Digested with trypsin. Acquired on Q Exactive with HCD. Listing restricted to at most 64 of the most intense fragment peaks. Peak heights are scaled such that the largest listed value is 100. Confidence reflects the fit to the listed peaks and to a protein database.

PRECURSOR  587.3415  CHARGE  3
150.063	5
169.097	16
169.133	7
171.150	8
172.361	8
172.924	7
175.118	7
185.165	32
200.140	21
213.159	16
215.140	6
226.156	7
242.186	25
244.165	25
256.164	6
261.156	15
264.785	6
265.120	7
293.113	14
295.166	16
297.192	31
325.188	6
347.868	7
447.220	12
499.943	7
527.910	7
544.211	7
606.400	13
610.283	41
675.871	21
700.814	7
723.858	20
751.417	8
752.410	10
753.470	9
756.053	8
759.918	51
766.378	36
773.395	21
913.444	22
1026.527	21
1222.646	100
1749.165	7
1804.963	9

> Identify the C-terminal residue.
The residue is lysine (K).

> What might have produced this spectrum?
- IKPAKPVLFGVYGENK	very high, 99%

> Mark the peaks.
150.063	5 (unassigned)
169.097	16 (internal-PA)
169.133	7 (unassigned)
171.150	8 (unassigned)
172.361	8 (unassigned)
172.924	7 (unassigned)
175.118	7 (unassigned)
185.165	32 (internal-VL-CO)
200.140	21 (internal-AK)
213.159	16 (internal-VL)
215.140	6 (unassigned)
226.156	7 (internal-KP)
242.186	25 (b2)
244.165	25 (unassigned)
256.164	6 (unassigned)
261.156	15 (y2)
264.785	6 (unassigned)
265.120	7 (unassigned)
293.113	14 (unassigned)
295.166	16 (unassigned)
297.192	31 (internal-KPA)
325.188	6 (unassigned)
347.868	7 (unassigned)
447.220	12 (y4)
499.943	7 (unassigned)
527.910	7 (unassigned)
544.211	7 (unassigned)
606.400	13 (internal-PAKPVL)
610.283	41 (y5)
675.871	21 (y12++)
700.814	7 (unassigned)
723.858	20 (unassigned)
751.417	8 (unassigned)
752.410	10 (unassigned)
753.470	9 (unassigned)
756.053	8 (unassigned)
759.918	51 (y14++)
766.378	36 (y7)
773.395	21 (unassigned)
913.444	22 (y8)
1026.527	21 (y9)
1222.646	100 (y11)
1749.165	7 (unassigned)
1804.963	9 (unassigned)

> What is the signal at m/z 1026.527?
m/z 1026.527, ion y9, the last 9 residues (LFGVYGENK), charge 1+.

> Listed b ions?
b2.